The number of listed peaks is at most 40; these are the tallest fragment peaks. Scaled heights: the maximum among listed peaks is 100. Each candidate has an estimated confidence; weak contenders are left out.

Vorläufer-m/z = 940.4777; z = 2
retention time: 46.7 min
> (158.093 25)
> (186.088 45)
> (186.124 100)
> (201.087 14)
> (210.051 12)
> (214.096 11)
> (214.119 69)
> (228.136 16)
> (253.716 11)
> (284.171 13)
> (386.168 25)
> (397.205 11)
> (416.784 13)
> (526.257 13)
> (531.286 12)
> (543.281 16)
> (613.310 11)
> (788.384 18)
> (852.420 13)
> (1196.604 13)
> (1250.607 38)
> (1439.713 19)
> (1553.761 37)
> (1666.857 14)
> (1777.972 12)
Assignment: NVIGFVSVFEYVESYK
Estimated confidence: 90%
Theoretical neutral mass: 1878.9404 Da
Error: +0.3 ppm
Share of listed intensity explained: 54%
Bond coverage: 7 of 15
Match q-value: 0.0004
Observed mass: 1878.941 Da
Order not shown by the fragments: N1-V2, G4-F5, S7-E10, Y11-V12, S14-K16
Ions assigned: a2 186.124; b2 214.119; y10 1250.607; y13 1553.761; y6 788.384; y14 1666.857; y4 526.257; b5 531.286; y3 397.205

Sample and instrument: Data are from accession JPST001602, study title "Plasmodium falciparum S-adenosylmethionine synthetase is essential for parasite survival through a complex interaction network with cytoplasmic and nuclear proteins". Conditions of this sample: organism: Plasmodium falciparum; strain: NF54; extract: streptavidin pull-down of biotinylated proteins; method: nanoLC-MS/MS Orbitrap Exploris 480 DDA positive mode. Digestion protease: trypsin. Fragmentation method: HCD.